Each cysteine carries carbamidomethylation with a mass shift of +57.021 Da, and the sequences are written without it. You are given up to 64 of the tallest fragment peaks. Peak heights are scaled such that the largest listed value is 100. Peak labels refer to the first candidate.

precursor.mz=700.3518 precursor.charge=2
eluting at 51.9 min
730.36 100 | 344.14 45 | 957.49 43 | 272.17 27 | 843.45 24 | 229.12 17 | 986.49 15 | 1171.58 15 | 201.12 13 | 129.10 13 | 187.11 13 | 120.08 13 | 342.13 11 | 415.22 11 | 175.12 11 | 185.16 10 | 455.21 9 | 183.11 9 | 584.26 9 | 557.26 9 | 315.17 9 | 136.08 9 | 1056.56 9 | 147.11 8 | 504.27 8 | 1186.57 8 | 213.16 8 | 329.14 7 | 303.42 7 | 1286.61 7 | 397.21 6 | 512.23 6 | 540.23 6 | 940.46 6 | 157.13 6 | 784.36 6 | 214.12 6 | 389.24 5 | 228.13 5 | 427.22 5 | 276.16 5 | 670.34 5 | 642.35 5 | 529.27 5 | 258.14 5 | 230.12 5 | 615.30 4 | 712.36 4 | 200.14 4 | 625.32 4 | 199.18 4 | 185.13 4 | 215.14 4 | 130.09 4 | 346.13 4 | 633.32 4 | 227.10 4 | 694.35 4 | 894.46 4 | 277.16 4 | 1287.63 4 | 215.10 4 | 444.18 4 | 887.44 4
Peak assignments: {"129.10": "y1-H2O", "130.09": "y1-NH3", "147.11": "y1", "187.11": "internal DV-CO", "200.14": "internal NL-CO", "201.12": "a2", "214.12": "internal VN", "215.10": "internal DV", "227.10": "internal PE", "228.13": "internal NL", "229.12": "b2", "258.14": "y2-H2O", "276.16": "y2", "329.14": "internal DVN", "342.13": "internal PED", "344.14": "b3", "389.24": "y3", "455.21": "internal LPED", "504.27": "y4", "540.23": "b5-NH3", "557.26": "b5", "584.26": "internal PEDIE", "615.30": "y5-H2O", "642.35": "a6", "670.34": "b6", "712.36": "y6-H2O", "730.36": "y6", "843.45": "y7", "940.46": "y8-NH3", "957.49": "y8", "1056.56": "y9", "1171.58": "y10", "1286.61": "y11"}
Leading candidate: LDDVNLPEDIEK
Chance of being right: 99%
PTMs: none
Theoretical neutral mass: 1398.6878 Da
Matched intensity: 66%
Backbone bonds with an ion: 10 of 11
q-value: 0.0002
Protein match: Filamin-A (Flna, A0A2B4S6V6)
Location: 1963-1974
Organism: Stylophora pistillata
Measured neutral mass: 1398.689 Da

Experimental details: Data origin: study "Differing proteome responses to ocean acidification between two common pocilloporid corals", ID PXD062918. Organism of origin: Stylophora pistillata. Recorded for this sample: material: whole body tissue; treatment: seawater pCO2 ~480 ppm (control); time: 62 days; medium: seawater at 28 C; method: Q Exactive HF, label-free. The peptides result from digestion with trypsin. Fragmentation was carried out by HCD.